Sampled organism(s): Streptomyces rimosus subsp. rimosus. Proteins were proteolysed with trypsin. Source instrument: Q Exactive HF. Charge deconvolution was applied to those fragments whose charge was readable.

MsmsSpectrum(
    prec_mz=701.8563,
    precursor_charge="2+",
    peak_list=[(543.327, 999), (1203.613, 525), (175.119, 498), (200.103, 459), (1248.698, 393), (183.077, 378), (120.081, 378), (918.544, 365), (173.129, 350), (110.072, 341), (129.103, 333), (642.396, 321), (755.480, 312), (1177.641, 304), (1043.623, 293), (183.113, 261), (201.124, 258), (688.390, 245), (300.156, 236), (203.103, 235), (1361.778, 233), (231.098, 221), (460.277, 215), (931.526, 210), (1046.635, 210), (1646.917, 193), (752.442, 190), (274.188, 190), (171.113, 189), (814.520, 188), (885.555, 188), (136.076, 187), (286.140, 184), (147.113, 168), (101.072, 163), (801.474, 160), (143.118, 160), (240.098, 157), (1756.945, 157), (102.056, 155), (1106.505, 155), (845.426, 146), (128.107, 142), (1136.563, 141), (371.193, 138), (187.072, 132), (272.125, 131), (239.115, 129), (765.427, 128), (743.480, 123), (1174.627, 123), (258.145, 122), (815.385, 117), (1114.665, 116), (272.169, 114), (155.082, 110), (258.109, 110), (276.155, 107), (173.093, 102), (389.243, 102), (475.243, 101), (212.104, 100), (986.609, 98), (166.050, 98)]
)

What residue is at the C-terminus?
K (lysine).

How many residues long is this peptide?
13 amino acid residues.

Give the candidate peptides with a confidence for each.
{"AQGTDELVEALEK": "high"}

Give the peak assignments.
101.072 Imm-Q | 102.056 Imm-E | 129.103 y1-H2O | 147.113 y1 | 183.077 b2-NH3 | 200.103 b2 | 239.115 b3-H2O | 240.098 b3-NH3 | 258.145 y2-H2O | 276.155 y2 | 389.243 y3 | 460.277 y4 | 688.390 y6 | 801.474 y7 | 1203.613 y11

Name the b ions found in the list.
b2.

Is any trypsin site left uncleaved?
Missed cleavages: none.